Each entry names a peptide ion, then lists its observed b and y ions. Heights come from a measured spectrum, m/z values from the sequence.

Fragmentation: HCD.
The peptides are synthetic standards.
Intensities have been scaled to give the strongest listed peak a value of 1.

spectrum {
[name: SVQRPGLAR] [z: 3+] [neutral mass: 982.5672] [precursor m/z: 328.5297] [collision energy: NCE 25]
175.119 0.027 "y1"
187.108 0.039 "b2"
236.137 0.003 "b4^2"
246.156 0.007 "y2"
257.161 0.019 "y5^2"
335.211 0.050 "y6^2"
359.240 0.003 "y3"
369.716 0.004 "b7^2"
399.241 1.000 "y7^2"
416.262 0.010 "y4"
448.775 0.097 "y8^2"
471.267 0.004 "b4"
513.314 0.082 "y5"
625.342 0.002 "b6"
}

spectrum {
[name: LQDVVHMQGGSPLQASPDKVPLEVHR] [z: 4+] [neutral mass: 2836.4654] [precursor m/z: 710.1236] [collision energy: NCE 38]
175.119 0.182 "y1"
242.150 0.193 "b2"
312.178 0.070 "y2"
346.690 0.011 "b6^2"
357.177 0.088 "b3"
375.716 0.091 "y6^2"
411.246 0.146 "y3"
426.238 0.011 "y11^3"
456.245 0.020 "b4"
476.239 0.003 "b8^2"
489.298 0.018 "y8^2"
540.289 0.095 "y4"
546.812 0.006 "y9^2"
555.314 0.009 "b5"
576.777 0.016 "b11^2"
595.338 0.065 "y10^2"
625.303 0.018 "b12^2"
638.854 0.042 "y11^2"
653.373 0.054 "y5"
674.373 0.028 "y12^2"
692.373 0.033 "b6"
738.402 0.029 "y13^2"
750.426 1.000 "y6"
761.727 0.035 "y21^3"
794.750 0.009 "y22^3"
794.944 0.013 "y14^2"
823.413 0.016 "b7"
843.470 0.052 "y15^2"
849.494 0.141 "y7"
866.115 0.012 "y24^3"
886.986 0.008 "y16^2"
915.497 0.013 "y17^2"
944.008 0.043 "y18^2"
951.472 0.012 "b8"
977.589 0.112 "y8"
1008.037 0.029 "y19^2"
1065.515 0.015 "b10"
1073.557 0.045 "y20^2"
1092.616 0.039 "y9"
1142.087 0.023 "y21^2"
1152.547 0.023 "b11"
1189.669 0.280 "y10"
1249.599 0.029 "b12"
1276.701 0.104 "y11"
1347.738 0.078 "y12"
1362.683 0.011 "b13"
1475.797 0.015 "y13"
1588.881 0.006 "y14"
1685.933 0.006 "y15"
}

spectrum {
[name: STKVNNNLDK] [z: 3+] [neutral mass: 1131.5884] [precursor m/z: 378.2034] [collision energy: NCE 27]
147.113 0.822 "y1"
189.087 0.370 "b2"
245.137 0.041 "y4^2"
262.140 1.000 "y2"
317.182 0.072 "b3"
322.672 0.071 "b6^2"
375.224 0.777 "y3"
379.693 0.064 "b7^2"
416.250 0.281 "b4"
436.235 0.038 "b8^2"
472.762 0.805 "y8^2"
489.267 0.544 "y4"
523.285 0.526 "y9^2"
530.293 0.232 "b5"
603.310 0.230 "y5"
644.336 0.213 "b6"
717.353 0.386 "y6"
758.379 0.067 "b7"
816.421 0.587 "y7"
}